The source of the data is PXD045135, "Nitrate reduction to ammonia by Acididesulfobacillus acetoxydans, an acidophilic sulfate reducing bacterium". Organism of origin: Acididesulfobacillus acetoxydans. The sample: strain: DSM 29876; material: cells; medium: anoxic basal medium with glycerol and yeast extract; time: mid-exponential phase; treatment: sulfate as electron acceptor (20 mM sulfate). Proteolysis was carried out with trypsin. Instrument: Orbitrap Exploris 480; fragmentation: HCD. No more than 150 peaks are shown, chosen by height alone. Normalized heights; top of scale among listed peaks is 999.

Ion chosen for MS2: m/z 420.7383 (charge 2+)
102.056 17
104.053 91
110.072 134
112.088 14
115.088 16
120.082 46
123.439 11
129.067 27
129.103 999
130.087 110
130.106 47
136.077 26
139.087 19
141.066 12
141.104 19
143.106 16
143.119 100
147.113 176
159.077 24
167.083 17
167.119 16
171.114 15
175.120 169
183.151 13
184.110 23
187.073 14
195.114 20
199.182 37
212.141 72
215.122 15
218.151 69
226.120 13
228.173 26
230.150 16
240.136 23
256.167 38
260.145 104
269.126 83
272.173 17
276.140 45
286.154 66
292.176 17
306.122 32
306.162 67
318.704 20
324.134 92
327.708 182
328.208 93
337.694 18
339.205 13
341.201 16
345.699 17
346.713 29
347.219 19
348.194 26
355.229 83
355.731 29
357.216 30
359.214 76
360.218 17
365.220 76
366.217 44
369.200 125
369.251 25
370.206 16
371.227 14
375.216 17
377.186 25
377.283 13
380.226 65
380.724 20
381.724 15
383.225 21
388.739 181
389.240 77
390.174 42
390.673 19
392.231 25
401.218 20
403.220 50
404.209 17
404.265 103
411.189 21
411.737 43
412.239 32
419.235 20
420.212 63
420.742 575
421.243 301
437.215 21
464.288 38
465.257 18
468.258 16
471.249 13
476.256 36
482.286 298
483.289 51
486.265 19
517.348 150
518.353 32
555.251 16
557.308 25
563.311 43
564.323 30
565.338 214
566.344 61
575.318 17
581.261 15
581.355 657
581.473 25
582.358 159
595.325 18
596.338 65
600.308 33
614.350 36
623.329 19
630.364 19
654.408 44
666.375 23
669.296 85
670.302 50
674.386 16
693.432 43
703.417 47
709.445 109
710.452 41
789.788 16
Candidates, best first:
  M[Oxidation]KTVFAK (prob. 99%)
PTMs: oxidation on M1; Calculated mass: 839.4575 Da; Mass error: +5.4 ppm; Backbone bonds with an ion: 6 of 6; Organism: Acididesulfobacillus acetoxydans; Measured neutral mass: 839.462 Da; Stretches of unproven order: none
Peak labels:
ion	m/z
M immonium	104.05
F immonium	120.08
y(1)-H2O	129.10
y(1)-NH3	130.09
y(1)-H2O iso1	130.11
y(1)	147.11
b(2)-CH4SO	212.14
y(2)	218.15
b(2)	276.14
y(6)++	347.22
y(3)-NH3	348.19
y(3)	365.22
b(3)	377.19
precursor-CH4SO++	388.74
precursor-CH4SO++ iso1	389.24
precursor-H2O++	411.74
precursor-H2O++ iso1	412.24
y(4)	464.29
b(4)	476.26
y(5)	565.34
y(5) iso1	566.34
b(5)	623.33
b(6)-CH4SO	630.36
y(6)	693.43
Likely interfering peptide: MKVLGHR (2+), giving y(1) 175.12, b(2) 260.15, b(3) 359.21, y(3) 369.20, y(4) 482.29, y(5) 581.36, b(6) 666.38, y(6) 709.45